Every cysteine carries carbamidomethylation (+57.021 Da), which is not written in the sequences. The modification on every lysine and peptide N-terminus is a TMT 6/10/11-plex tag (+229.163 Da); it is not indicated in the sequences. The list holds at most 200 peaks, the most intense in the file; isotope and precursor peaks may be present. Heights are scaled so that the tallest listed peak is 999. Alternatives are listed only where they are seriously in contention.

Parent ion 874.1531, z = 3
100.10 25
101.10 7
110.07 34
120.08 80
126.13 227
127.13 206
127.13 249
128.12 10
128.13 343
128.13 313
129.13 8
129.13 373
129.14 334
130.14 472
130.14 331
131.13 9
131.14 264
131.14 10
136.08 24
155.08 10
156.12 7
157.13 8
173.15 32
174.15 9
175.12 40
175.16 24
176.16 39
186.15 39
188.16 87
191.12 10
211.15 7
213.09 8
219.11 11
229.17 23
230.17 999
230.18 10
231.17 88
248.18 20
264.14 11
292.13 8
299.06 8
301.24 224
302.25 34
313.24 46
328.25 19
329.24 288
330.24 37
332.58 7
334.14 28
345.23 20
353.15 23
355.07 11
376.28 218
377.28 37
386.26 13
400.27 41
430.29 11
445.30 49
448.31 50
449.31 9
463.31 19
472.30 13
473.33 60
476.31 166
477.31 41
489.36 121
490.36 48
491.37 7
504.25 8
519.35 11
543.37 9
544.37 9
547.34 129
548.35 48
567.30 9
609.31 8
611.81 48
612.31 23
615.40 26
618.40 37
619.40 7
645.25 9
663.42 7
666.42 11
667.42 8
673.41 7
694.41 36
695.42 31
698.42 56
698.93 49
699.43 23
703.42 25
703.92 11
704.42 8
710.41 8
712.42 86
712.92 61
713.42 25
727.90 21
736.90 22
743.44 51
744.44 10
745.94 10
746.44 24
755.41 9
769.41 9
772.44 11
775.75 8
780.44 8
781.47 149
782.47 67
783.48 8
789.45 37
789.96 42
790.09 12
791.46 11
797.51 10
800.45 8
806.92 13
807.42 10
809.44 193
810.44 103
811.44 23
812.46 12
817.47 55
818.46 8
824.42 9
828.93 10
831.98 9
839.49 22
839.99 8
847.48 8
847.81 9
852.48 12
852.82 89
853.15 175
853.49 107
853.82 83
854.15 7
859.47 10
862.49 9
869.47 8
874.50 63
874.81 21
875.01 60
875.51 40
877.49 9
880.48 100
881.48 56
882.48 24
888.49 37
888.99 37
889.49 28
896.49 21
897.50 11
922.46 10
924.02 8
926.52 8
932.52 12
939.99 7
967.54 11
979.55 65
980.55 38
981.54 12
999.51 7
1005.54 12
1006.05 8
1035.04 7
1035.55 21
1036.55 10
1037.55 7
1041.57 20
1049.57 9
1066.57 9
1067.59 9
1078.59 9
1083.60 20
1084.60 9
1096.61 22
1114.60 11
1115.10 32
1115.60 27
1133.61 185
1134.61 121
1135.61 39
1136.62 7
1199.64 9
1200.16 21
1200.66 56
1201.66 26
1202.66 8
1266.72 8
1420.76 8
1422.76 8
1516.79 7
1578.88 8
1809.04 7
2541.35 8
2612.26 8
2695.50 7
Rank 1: VFAFDAVSKPGM(ox)DYELK
Probability: 0.99
Modified residues: oxidation on M12 | Explained intensity: 78% | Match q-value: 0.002 | Source protein: Probable E3 ubiquitin-protein ligase IRF2BPL (Irf2bpl, Q8K3X4) | Location: 381-397 | Organism: Mus musculus | Measured neutral mass: 2619.437 Da
What each peak is: immonium F (120.08), reporter ion (126.13), reporter ion (127.13), reporter ion (127.13), reporter ion (128.12), reporter ion (128.13), reporter ion (128.13), reporter ion (129.13), reporter ion (129.13), reporter ion (129.14), reporter ion (130.14), reporter ion (130.14), reporter ion (131.13), reporter ion (131.14), reporter ion (131.14), immonium Y (136.08), internal PG (155.08), internal FA-CO (191.12), internal FA (219.11), cleaved tag (230.17), cleaved tag isotope (231.17), a(1) (301.24), a(1) isotope (302.25), b(1) (329.24), b(1) isotope (330.24), internal AFD (334.14), y(1) (376.28), y(1) isotope (377.28), internal SK (445.30), a(2) (448.31), a(2) isotope (449.31), b(2) (476.31), b(2) isotope (477.31), y(2) (489.36), y(2) isotope (490.36), y(2) 2nd isotope (491.37), a(3) (519.35), internal VSK (544.37), b(3) (547.34), b(3) isotope (548.35), internal AVSK (615.40), y(3) (618.40), y(3) isotope (619.40), a(4) (666.42), a(4) isotope (667.42), b(4) (694.41), b(4) isotope (695.42), b(9)-H2O^2 (703.42), b(9)-H2O^2 isotope (703.92), b(9)-H2O^2 2nd isotope (704.42), b(9)^2 (712.42), b(9)^2 isotope (712.92), b(9)^2 2nd isotope (713.42), y(4) (781.47), y(4) isotope (782.47), y(4) 2nd isotope (783.48), b(5) (809.44), b(5) isotope (810.44), b(5) 2nd isotope (811.44), a(6) (852.48), precursor-CH4SO^3 (852.82), precursor-CH4SO^3 isotope (853.15), precursor-CH4SO^3 2nd isotope (853.49), precursor-CH4SO^3 3rd isotope (853.82), b(6) (880.48), b(6) isotope (881.48), b(6) 2nd isotope (882.48), y(5) (896.49), y(5) isotope (897.50), b(7) (979.55), b(7) isotope (980.55), b(7) 2nd isotope (981.54), y(7)-CH4SO (1036.55), y(7)-CH4SO isotope (1037.55), b(8) (1066.57), b(8) isotope (1067.59), y(8)-CH4SO (1133.61), y(8)-CH4SO isotope (1134.61), y(8)-CH4SO 2nd isotope (1135.61), y(8)-CH4SO 3rd isotope (1136.62)

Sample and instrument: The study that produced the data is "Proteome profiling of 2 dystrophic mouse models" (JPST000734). The sample is from Mus musculus. Experimental condition: strain: C57BL/6 background; material: tibialis anterior muscle; health: mixed: healthy and Duchenne muscular dystrophy models; time: 80 weeks of age; multiplexed genotypes: wild type, mdx, mdx52 (3 mice each); fraction: IEF fraction 58. Proteins were proteolysed with trypsin. The instrument was Q Exactive, and the fragmentation method was HCD.